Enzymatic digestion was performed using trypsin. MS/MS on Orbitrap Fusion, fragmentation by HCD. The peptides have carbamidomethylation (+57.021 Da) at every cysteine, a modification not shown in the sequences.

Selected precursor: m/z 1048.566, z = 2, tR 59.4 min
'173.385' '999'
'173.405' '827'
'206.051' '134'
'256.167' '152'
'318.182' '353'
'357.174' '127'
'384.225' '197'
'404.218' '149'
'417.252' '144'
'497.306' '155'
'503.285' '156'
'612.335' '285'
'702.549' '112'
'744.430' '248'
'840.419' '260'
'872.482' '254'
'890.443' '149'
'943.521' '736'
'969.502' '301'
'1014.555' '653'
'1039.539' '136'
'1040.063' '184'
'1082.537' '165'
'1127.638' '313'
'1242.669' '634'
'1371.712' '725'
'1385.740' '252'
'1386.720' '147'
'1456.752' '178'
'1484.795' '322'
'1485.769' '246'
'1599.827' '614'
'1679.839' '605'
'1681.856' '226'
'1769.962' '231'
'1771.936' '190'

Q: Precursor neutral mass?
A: Multiplying (m/z − 1.00728) by 2 gives a neutral mass of 2095.117 Da.

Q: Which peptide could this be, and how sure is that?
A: LAAAGLDLEDLAAQLQVEGAK 99%

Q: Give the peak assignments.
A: {"b3": 256.167, "b5": 384.225, "y4": 404.218, "b6": 497.306, "y5": 503.285, "b7": 612.335, "y7": 744.430, "y8": 872.482, "y9": 943.521, "b10": 969.502, "y10": 1014.555, "p-NH3++": 1040.063, "y11": 1127.638, "y12": 1242.669, "y13": 1371.712, "y14": 1484.795, "y15": 1599.827, "y17": 1769.962}

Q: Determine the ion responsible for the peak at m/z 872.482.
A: The peak at m/z 872.482 comes from y8, that is, the last 8 residues (QLQVEGAK), charge 1+.

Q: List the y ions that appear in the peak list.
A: y4, y5, y7, y8, y9, y10, y11, y12, y13, y14, y15 and y17.

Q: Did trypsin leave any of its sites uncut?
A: No.

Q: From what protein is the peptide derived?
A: Transaldolase (tal, A0A0D8FYC5), residues 318 to 338.